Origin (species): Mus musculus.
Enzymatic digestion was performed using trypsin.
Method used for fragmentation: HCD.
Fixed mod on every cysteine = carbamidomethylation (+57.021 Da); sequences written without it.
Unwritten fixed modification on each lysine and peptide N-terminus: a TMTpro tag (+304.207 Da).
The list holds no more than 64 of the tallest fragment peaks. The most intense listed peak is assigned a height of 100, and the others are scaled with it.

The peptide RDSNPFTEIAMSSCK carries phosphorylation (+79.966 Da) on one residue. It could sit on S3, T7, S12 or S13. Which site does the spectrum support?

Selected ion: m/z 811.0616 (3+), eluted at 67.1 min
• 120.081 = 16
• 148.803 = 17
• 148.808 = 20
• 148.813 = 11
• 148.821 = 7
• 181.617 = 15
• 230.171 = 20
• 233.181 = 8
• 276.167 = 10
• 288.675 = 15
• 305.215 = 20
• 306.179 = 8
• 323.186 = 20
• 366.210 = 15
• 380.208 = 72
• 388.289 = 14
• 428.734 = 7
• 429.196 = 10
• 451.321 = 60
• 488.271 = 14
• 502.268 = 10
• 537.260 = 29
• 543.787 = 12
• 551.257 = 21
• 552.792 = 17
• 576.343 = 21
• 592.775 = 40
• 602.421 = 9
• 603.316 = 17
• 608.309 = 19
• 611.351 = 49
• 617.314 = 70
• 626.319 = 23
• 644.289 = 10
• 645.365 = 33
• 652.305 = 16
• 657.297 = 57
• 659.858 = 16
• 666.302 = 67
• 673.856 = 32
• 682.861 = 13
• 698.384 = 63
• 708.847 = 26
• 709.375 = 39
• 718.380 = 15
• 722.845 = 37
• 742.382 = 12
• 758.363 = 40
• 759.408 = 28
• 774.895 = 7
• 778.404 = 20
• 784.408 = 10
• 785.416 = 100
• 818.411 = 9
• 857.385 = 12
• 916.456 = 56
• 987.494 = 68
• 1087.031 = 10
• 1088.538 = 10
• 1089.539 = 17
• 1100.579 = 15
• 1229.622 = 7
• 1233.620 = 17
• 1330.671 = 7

The modified site is S3, giving RDS[Phospho]NPFTEIAMSSCK. Fits S3, not T7: b4 2+ at 429.196, b6 2+ at 551.257 and b4 at 857.385. ion(s): b8 2+ at 666.302, y4 at 785.416 and y6 at 987.494 | fits: S3 | does not fit: S12. Ion evidence (b8 2+ at 666.302, y4 at 785.416 and y6 at 987.494) fits S3, not S13.

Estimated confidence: firm
Annotated peaks:
785.416 y4
380.208 b4-H3PO4 2+
617.314 b8-H3PO4 2+
987.494 y6
666.302 b8 2+
698.384 y3
451.321 y1
657.297 b8-H2O 2+
916.456 y5
611.351 y2
758.363 b10 2+
592.775 b7-H2O 2+
709.375 b10-H3PO4 2+
722.845 b9 2+
645.365 b3-H3PO4
673.856 b9-H3PO4 2+
759.408 b4-H3PO4
551.257 b6 2+
576.343 b2
778.404 prec-H3PO4 3+
305.215 tag ion
323.186 b3-H3PO4 2+
552.792 b7-H3PO4 2+
1233.620 b8-H3PO4
120.081 Imm-F
1100.579 y7
288.675 b2 2+
857.385 b4
502.268 b6-H3PO4 2+
429.196 b4 2+
818.411 b12-H3PO4 2+
306.179 y2 2+
774.895 b11-H3PO4 2+
1229.622 y8
428.734 b5-H3PO4 2+
1330.671 y9